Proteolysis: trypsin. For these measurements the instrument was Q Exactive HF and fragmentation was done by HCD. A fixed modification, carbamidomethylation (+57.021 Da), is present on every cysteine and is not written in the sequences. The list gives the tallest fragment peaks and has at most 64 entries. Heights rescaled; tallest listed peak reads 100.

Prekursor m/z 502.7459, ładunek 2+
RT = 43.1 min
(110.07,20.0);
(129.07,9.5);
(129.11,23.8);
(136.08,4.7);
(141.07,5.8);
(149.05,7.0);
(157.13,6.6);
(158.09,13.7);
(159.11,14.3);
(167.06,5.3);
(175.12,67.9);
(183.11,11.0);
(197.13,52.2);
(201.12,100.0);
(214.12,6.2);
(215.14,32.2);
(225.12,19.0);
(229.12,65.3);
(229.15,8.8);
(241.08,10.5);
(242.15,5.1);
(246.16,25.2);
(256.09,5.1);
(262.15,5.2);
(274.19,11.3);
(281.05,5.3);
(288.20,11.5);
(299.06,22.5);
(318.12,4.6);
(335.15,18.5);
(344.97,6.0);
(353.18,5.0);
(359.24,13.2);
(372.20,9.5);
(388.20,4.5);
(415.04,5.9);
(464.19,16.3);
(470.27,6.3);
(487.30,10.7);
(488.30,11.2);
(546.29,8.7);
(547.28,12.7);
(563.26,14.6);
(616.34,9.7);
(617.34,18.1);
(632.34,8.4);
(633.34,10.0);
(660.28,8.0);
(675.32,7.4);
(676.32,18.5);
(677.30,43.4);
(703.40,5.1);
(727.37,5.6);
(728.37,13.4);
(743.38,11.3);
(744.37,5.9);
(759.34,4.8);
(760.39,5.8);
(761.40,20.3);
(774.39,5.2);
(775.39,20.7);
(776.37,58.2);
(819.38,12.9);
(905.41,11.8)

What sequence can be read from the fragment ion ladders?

The precursor has m/z 502.7459 and charge 2+, which gives a neutral mass of 1003.477 Da.

y ladder as read from the C-terminus, with water plus a proton (19.018) as the base:
y1 175.12: +156.10 = R
y2 335.15: +160.03 = C(+57.02)
y3 464.19: +129.04 = E
y4 563.26: +99.07 = V
y5 677.30: +114.04 = N
y6 776.37: +99.07 = V
y7 905.41: +129.04 = E
End of the y ladder to MH+: 99.07 = V

The match is VEVNVECR (calculated mass 1003.476 Da).

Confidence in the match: 0.99
Explained peaks: 175.12 (y1), 335.15 (y2), 464.19 (y3), 563.26 (y4), 677.30 (y5), 776.37 (y6), 905.41 (y7), 229.12 (b2), 158.09 (y1-NH3), 318.12 (y2-NH3), 660.28 (y5-NH3), 759.34 (y6-NH3), 201.12 (a2), 214.12 (int. VN)